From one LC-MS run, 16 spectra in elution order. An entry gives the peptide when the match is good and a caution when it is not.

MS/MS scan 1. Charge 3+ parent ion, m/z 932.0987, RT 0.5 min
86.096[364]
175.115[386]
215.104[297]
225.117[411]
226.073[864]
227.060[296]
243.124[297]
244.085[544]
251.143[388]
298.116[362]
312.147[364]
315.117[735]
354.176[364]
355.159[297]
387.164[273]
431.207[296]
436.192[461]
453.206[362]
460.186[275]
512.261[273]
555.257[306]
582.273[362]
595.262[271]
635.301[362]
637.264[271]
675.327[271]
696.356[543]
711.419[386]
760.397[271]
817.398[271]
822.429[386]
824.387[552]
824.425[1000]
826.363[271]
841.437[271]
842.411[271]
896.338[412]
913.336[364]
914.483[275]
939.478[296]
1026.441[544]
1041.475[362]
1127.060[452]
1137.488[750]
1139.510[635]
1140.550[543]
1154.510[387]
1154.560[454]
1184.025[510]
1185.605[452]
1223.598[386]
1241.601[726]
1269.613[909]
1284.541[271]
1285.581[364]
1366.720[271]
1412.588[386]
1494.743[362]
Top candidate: ENAIDEQARELLEENTDEIEFMR
Confidence: 0.90
Close rivals: nothing close
Backbone bonds with an ion: 7 of 22
Measured neutral mass: 2793.274 Da
Ion assignments: 86.096 = L/I immonium | 175.115 = y1 | 227.060 = b2-NH3 | 436.192 = y3-NH3 | 582.273 = y4 | 635.301 = b11^2+ | 824.387 = y6 | 1041.475 = b18-H2O^2+ | 1137.488 = y9-NH3 | 1139.510 = b10-NH3 | 1154.510 = y9 | 1184.025 = y19^2+ | 1241.601 = a11 | 1269.613 = b11 | 1412.588 = y11

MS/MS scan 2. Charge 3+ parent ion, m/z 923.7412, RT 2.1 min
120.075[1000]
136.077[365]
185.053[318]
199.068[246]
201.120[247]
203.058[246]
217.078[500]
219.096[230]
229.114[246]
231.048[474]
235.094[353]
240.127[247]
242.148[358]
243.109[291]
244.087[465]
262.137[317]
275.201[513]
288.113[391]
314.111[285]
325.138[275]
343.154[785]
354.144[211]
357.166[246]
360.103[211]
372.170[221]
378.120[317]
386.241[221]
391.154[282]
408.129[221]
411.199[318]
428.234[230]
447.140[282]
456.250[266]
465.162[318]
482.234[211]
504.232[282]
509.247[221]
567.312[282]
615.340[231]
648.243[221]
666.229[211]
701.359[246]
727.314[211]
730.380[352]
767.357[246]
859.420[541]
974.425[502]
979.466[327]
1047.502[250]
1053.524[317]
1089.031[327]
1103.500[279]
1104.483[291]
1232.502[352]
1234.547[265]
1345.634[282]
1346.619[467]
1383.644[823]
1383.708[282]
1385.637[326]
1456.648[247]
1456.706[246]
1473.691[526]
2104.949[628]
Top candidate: DDFSEAFGGELQQLEEDEYYEKK
Confidence: 0.90
Close rivals: nothing close
Backbone bonds with an ion: 9 of 22
Measured neutral mass: 2768.202 Da
Ion assignments: 136.077 = Y immonium | 386.241 = y3-H2O | 465.162 = b4 | 567.312 = y4 | 730.380 = y5 | 859.420 = y6 | 979.466 = y16^2+ | 1103.500 = y8 | 1345.634 = y10 | 1456.648 = y11-NH3 | 1473.691 = y11 | 2104.949 = y17

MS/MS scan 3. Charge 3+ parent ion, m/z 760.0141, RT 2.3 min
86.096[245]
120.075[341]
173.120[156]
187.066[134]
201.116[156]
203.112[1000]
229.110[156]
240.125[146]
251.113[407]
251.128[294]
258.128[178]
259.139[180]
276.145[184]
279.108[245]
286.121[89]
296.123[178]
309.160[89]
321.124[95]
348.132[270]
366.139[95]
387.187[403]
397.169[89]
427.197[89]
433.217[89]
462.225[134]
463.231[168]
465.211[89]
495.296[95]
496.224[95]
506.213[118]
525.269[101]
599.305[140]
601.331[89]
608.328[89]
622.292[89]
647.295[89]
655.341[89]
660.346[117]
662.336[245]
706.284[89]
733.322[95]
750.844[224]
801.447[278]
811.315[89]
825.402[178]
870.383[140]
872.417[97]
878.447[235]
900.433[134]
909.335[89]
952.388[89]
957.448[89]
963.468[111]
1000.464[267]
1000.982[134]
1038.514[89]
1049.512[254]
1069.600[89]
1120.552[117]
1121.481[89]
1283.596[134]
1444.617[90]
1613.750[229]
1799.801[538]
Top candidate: FMSLGELGC[Carbamidomethyl]YASHYSLWEK
Confidence: 0.90
Close rivals: nothing close
Backbone bonds with an ion: 8 of 18
Measured neutral mass: 2277.020 Da
Ion assignments: 86.096 = L/I immonium | 348.132 = b3-H2O | 387.187 = int(SLGE) | 647.295 = b6-H2O | 750.844 = y12^2+ | 825.402 = y6 | 1000.464 = y17^2+ | 1049.512 = y8 | 1120.552 = y9 | 1283.596 = y10 | 1613.750 = y13 | 1799.801 = y15

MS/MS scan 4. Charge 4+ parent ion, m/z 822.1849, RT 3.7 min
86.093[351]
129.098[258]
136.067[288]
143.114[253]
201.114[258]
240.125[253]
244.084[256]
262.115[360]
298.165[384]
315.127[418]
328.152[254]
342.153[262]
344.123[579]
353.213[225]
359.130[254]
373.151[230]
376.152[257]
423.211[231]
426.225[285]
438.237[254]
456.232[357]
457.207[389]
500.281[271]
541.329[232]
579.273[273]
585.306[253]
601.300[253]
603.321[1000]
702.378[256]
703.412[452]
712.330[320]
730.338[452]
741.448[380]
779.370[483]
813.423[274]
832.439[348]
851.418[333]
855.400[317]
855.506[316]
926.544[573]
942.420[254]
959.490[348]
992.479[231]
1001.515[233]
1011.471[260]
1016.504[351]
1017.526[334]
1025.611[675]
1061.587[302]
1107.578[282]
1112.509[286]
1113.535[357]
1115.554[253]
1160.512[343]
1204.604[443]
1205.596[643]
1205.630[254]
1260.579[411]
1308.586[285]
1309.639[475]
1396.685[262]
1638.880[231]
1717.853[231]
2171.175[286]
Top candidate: GLGNLFSLVHESQKPISYLSVGQEVPMDLK
Confidence: 0.60
Close rivals: anything else, 0.40
Measured neutral mass: 3284.710 Da
Ion assignments: 438.237 = b5-NH3 | 585.306 = b6-NH3 | 603.321 = y5 | 702.378 = y6 | 813.423 = y7-H2O | 959.490 = y8 | 1016.504 = y9 | 1115.554 = y20-H2O^2+ | 2171.175 = b20

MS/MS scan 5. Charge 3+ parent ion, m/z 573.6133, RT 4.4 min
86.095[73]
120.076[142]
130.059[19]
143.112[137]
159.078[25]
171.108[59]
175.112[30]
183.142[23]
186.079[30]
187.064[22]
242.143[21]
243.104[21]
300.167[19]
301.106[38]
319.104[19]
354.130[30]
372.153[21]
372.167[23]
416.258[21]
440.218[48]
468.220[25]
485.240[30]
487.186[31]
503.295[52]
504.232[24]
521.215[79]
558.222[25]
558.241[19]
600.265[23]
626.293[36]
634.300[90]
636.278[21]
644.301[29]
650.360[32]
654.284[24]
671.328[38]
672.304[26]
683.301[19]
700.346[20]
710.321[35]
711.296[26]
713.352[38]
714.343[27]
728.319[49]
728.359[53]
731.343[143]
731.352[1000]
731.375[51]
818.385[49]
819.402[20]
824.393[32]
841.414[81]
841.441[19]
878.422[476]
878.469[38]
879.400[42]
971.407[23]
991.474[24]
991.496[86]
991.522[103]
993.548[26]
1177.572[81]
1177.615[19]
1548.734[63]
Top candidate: MAM[Oxidation]HLAGLIENPSYR
Confidence: 0.50
Close rivals: M[Oxidation]AMHLAGLIENPSYR, 0.35
Same sequence; the site is what is uncertain.
Measured neutral mass: 1717.818 Da
Ion assignments (top candidate): 86.095 = L/I immonium | 487.186 = b4 | 600.265 = b5 | 710.321 = b7-H2O | 728.319 = b7 | 841.414 = b8 | 878.422 = y7 | 991.522 = y8

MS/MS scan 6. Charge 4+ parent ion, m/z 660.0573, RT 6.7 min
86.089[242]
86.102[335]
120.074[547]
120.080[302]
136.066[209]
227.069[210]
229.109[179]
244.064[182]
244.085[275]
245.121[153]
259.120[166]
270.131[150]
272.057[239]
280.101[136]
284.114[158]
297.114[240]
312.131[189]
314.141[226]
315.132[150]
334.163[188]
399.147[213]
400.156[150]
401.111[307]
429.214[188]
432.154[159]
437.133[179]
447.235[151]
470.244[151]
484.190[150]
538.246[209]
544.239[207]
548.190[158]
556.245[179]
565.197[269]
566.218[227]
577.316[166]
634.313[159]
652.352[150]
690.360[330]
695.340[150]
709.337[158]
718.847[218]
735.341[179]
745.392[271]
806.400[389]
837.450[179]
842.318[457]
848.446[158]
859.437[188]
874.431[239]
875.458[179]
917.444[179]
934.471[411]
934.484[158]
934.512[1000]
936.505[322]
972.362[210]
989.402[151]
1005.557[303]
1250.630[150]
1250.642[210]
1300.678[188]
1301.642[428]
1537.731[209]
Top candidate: QC[Carbamidomethyl]EFYNFLVGMNEAPFIC[Carbamidomethyl]NRK
Confidence: 0.90
Close rivals: nothing close
Backbone bonds with an ion: 6 of 20
Measured neutral mass: 2636.200 Da
Ion assignments: 120.080 = F immonium | 401.111 = b3-NH3 | 548.190 = b4-NH3 | 565.197 = b4 | 690.360 = y5 | 718.847 = y12^2+ | 837.450 = y6 | 842.318 = b6 | 934.484 = y7 | 972.362 = b7-NH3

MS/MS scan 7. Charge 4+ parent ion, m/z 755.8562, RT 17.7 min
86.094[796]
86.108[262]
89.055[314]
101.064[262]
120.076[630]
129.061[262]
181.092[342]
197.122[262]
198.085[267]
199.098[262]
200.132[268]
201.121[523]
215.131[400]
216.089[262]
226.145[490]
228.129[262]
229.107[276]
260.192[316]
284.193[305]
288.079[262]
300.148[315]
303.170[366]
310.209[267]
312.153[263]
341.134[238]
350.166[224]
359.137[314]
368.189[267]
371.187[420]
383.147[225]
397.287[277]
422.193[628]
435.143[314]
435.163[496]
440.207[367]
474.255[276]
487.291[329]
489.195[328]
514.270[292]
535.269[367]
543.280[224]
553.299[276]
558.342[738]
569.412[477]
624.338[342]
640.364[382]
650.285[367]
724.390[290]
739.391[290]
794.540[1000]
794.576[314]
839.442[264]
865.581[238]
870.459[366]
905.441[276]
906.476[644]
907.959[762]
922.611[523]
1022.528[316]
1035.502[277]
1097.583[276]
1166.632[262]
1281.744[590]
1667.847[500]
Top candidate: YDVQVAIHTDTLNEAGC[Carbamidomethyl]VEDTMAAIAGR
Confidence: 0.60
Close rivals: anything else, 0.40
Measured neutral mass: 3019.396 Da
Ion assignments: 86.094 = L/I immonium | 350.166 = a3 | 487.291 = y5 | 489.195 = b4-NH3 | 514.270 = b9^2+ | 558.342 = y6 | 905.441 = y9

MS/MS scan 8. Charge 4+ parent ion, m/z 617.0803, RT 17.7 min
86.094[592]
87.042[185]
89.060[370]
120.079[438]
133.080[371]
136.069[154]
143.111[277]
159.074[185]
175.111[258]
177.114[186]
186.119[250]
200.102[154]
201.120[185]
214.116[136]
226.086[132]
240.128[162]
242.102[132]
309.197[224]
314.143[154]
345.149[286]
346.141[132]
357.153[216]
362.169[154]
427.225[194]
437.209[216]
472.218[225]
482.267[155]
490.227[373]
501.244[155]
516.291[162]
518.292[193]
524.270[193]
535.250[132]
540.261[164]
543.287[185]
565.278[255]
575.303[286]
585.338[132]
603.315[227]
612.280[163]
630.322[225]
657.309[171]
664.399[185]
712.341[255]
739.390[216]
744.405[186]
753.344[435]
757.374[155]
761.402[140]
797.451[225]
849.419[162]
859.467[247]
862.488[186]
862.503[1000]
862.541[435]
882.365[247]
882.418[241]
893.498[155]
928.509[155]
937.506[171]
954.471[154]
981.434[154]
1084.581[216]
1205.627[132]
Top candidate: TALQELTQAQFC[Carbamidomethyl]VIPTYQLLK
Confidence: 0.60
Close rivals: anything else, 0.40
Measured neutral mass: 2464.292 Da
Ion assignments: 86.094 = L/I immonium | 120.079 = F immonium | 543.287 = b5 | 664.399 = y5 | 739.390 = b7-H2O | 862.503 = y7 | 1084.581 = b10

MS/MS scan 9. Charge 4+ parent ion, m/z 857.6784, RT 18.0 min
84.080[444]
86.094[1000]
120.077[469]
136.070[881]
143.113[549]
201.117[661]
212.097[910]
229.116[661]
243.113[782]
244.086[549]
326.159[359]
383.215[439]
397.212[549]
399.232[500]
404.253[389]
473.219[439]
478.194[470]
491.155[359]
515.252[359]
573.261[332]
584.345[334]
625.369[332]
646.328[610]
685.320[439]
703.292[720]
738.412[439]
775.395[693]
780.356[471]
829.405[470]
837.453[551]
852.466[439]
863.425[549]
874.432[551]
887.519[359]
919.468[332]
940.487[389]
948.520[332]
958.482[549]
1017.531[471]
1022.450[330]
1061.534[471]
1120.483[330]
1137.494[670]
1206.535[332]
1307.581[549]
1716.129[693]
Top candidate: IDLPNANVLEVKQDIEDTIGIDC[Carbamidomethyl]SGANEVSAK
Confidence: 0.60
Close rivals: anything else, 0.40
Measured neutral mass: 3426.684 Da
Ion assignments: 84.080 = K-NH3 immonium | 86.094 = L/I immonium | 229.116 = b2 | 404.253 = y4 | 775.395 = y8 | 829.405 = y31^4+ | 837.453 = b8 | 1022.450 = y10 | 1137.494 = y11 | 1307.581 = y13

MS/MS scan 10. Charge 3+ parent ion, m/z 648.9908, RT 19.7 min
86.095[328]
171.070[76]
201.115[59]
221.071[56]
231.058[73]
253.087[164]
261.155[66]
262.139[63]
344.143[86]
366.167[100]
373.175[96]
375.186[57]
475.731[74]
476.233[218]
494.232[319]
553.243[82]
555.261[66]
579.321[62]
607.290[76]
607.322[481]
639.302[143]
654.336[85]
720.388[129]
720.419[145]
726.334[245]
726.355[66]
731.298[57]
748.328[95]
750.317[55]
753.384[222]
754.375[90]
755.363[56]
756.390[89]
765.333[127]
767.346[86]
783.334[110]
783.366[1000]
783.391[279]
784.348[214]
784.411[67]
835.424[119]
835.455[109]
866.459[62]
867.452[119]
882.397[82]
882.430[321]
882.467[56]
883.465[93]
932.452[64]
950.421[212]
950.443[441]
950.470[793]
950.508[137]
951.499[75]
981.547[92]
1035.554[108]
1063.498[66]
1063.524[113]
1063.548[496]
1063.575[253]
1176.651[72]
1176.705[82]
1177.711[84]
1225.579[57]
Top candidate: DHLGALIDDLVGSYTNNK
Confidence: 0.99
Close rivals: nothing close
Backbone bonds with an ion: 10 of 17
Measured neutral mass: 1943.951 Da
Ion assignments: 86.095 = L/I immonium | 261.155 = y2 | 344.143 = int(IDD) | 475.731 = b9^2+ | 476.233 = b5-H2O | 494.232 = b5 | 579.321 = a6 | 607.322 = b6 | 639.302 = y5 | 726.334 = y6 | 726.355 = b14-H2O^2+ | 753.384 = y14-NH3^2+ | 783.366 = y7 | 835.424 = b8 | 882.430 = y8 | 932.452 = b9-H2O | 950.470 = b9 | 1063.548 = b10 | 1225.579 = y11

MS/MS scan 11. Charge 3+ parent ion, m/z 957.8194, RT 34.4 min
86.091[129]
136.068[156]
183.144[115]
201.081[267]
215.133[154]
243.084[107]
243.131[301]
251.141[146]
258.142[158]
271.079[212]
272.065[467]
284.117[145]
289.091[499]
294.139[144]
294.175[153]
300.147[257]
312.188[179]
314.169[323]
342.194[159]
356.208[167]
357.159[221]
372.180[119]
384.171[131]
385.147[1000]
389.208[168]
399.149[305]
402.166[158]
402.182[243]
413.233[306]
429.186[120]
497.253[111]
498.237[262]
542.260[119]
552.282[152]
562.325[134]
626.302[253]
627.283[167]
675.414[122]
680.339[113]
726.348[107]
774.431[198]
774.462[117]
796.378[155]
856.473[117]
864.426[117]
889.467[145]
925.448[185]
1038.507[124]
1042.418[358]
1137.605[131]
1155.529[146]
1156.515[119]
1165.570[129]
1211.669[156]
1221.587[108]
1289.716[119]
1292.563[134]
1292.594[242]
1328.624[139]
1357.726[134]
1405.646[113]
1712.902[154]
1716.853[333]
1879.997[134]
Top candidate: QC[Carbamidomethyl]LLEVAELVPITLHLSC[Carbamidomethyl]DQYNQK
Confidence: 0.90
Close rivals: nothing close
Backbone bonds with an ion: 10 of 23
Measured neutral mass: 2870.436 Da
Ion assignments: 258.142 = y2-NH3 | 272.065 = b2-NH3 | 289.091 = b2 | 314.169 = int(AEL) | 384.171 = b3-H2O | 385.147 = b3-NH3 | 389.208 = y3 | 402.182 = b3 | 497.253 = b4-H2O | 498.237 = b4-NH3 | 552.282 = y4 | 626.302 = b5-H2O | 627.283 = b5-NH3 | 675.414 = int(PITLHL) | 680.339 = y5 | 726.348 = b6-NH3 | 925.448 = b8-H2O | 1042.418 = y8 | 1137.605 = b10-H2O | 1155.529 = y9 | 1292.563 = y10 | 1405.646 = y11 | 1716.853 = y14

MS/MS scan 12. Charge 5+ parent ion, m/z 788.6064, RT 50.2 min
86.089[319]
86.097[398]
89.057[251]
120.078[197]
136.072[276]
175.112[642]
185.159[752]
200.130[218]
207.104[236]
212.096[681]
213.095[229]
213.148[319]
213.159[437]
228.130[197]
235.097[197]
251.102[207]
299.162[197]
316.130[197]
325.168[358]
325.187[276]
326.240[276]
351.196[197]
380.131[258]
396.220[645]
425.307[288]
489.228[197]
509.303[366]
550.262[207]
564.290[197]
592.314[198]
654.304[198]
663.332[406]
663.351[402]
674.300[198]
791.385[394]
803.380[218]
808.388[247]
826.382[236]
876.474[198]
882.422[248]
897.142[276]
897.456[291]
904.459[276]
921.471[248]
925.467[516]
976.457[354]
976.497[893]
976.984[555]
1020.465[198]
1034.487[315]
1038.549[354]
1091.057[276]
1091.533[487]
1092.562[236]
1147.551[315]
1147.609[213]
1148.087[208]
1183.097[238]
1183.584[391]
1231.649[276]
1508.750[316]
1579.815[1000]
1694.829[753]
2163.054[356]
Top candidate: LVIVSFTDYVLPNLALNDGSLDANYFQHRPYLDR
Confidence: 0.90
Close rivals: nothing close
Backbone bonds with an ion: 11 of 33
Measured neutral mass: 3937.996 Da
Ion assignments: 86.097 = L/I immonium | 213.159 = b2 | 325.187 = int(LPN) | 326.240 = b3 | 425.307 = b4 | 663.351 = y5 | 904.459 = y14^2+ | 976.457 = y16^2+ | 1038.549 = b9 | 1147.551 = y19^2+ | 1231.649 = y9 | 1508.750 = y11 | 1694.829 = y13

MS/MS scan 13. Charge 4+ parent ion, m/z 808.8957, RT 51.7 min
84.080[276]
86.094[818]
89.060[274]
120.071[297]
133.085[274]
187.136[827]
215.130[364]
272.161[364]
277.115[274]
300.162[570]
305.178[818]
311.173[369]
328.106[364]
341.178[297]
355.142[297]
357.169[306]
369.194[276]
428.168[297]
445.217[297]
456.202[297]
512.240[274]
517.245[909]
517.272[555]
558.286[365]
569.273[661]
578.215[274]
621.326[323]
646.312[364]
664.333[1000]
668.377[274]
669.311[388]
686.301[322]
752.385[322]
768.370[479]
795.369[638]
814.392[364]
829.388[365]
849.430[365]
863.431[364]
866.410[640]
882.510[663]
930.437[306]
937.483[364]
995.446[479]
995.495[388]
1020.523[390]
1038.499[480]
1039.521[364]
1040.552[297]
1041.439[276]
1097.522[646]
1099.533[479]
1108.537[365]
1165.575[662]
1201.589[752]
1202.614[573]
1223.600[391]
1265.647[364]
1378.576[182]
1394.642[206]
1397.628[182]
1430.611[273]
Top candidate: TLLKPDDVM[Oxidation]DGVASMIHEVGIEAMFPDGTK
Confidence: 0.75
Close rivals: TLLKPDDVMDGVASM[Oxidation]IHEVGIEAMFPDGTK, 0.15
Same sequence; the site is what is uncertain.
Measured neutral mass: 3231.554 Da
Ion assignments (top candidate): 84.080 = K-NH3 immonium | 86.094 = L/I immonium | 305.178 = y3 | 445.217 = int(IEAM) | 517.272 = y5 | 646.312 = y6-H2O | 664.333 = y6 | 795.369 = y7 | 866.410 = y8 | 882.510 = b8 | 995.446 = y9 | 1108.537 = y10 | 1165.575 = y11 | 1201.589 = b11

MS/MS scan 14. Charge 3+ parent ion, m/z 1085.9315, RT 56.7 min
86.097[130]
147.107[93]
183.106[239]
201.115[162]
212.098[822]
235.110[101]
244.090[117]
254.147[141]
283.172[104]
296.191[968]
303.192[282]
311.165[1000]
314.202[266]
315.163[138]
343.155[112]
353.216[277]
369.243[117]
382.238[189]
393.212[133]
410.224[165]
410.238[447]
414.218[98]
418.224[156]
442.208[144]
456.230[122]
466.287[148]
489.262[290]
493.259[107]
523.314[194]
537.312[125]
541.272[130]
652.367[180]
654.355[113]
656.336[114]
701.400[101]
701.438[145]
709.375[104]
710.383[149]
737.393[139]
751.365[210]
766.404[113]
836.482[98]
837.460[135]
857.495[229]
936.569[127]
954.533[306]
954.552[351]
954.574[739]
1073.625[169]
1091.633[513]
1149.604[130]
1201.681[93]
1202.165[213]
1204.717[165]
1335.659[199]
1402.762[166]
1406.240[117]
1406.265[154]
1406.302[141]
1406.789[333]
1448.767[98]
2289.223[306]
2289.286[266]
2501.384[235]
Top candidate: VTIMPNVVIGEGVEIGENSLIHPGVVIADGVK
Confidence: 0.90
Close rivals: nothing close
Backbone bonds with an ion: 12 of 31
Measured neutral mass: 3254.773 Da
Ion assignments: 86.097 = L/I immonium | 244.090 = int(GEG) | 254.147 = int(PGV) | 296.191 = b3-H2O | 314.202 = b3 | 315.163 = int(NSL) | 343.155 = int(GEGV) | 353.216 = int(PGVV) | 369.243 = int(VVIG) | 410.238 = int(PNVV) | 418.224 = y4 | 442.208 = int(MPNV) | 489.262 = y5 | 537.312 = y11-H2O^2+ | 656.336 = b6 | 701.400 = y7 | 737.393 = b7-H2O | 836.482 = b8-H2O | 837.460 = b8-NH3 | 857.495 = y9 | 936.569 = y10-H2O | 954.552 = y10 | 1073.625 = y11-H2O | 1091.633 = y11 | 1204.717 = y12 | 1406.265 = y28^2+ | 2289.223 = y23 | 2501.384 = y25

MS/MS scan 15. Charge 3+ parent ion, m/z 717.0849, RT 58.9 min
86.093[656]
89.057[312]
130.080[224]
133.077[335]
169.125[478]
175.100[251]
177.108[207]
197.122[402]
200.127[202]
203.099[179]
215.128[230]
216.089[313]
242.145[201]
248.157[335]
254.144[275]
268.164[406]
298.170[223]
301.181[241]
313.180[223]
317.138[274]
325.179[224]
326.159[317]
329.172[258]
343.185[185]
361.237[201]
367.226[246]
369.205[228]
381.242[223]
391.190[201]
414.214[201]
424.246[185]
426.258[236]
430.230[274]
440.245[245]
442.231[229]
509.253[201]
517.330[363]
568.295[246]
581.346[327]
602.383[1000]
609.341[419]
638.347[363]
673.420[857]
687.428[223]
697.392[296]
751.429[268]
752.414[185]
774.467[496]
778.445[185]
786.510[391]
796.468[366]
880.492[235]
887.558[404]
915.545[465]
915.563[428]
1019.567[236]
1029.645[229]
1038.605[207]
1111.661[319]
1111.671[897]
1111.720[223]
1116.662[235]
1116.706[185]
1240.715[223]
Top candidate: SGAITPVAVLEPVEIAGAIITK
Confidence: 0.90
Close rivals: nothing close
Backbone bonds with an ion: 10 of 21
Measured neutral mass: 2148.233 Da
Ion assignments: 248.157 = y2 | 268.164 = int(PVA) | 430.230 = b5 | 602.383 = y6 | 673.420 = y7 | 697.392 = b8 | 778.445 = b9-H2O | 786.510 = y8 | 796.468 = b9 | 915.545 = y9 | 1111.671 = y11 | 1240.715 = y12

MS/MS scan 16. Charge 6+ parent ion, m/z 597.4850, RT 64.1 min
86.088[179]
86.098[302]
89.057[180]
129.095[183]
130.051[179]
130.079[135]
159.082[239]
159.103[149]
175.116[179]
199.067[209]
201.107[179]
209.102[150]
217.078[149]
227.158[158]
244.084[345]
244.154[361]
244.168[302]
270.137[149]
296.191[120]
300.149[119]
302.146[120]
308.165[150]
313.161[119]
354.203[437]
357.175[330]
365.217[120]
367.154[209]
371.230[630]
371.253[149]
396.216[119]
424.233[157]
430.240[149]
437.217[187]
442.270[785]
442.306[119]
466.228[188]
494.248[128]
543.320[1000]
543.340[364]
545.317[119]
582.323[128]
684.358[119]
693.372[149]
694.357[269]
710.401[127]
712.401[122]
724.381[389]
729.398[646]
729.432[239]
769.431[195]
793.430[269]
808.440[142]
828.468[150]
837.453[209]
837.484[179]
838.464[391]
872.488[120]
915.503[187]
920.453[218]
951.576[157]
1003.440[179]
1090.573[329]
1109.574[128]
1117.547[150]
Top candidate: ESVSVAHVEAVSKLPSKEELMGMLLSVWTAPVR
Confidence: 0.60
Close rivals: anything else, 0.40
Measured neutral mass: 3578.866 Da
Ion assignments: 86.098 = L/I immonium | 175.116 = y1 | 199.067 = b2-H2O | 217.078 = b2 | 354.203 = y3-NH3 | 371.230 = y3 | 442.270 = y4 | 543.320 = y5 | 729.398 = y6 | 828.468 = y7 | 915.503 = y8 | 920.453 = b9-H2O | 1090.573 = b11-H2O | 1117.547 = b21-NH3^2+

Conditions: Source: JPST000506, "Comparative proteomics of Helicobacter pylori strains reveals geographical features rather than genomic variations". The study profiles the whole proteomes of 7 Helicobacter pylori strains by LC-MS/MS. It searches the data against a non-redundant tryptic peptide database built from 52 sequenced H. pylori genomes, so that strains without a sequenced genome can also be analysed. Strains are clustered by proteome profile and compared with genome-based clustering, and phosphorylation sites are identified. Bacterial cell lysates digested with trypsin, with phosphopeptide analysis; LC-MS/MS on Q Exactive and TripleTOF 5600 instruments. Conditions of this sample: organism: Helicobacter pylori. The digesting enzyme was trypsin.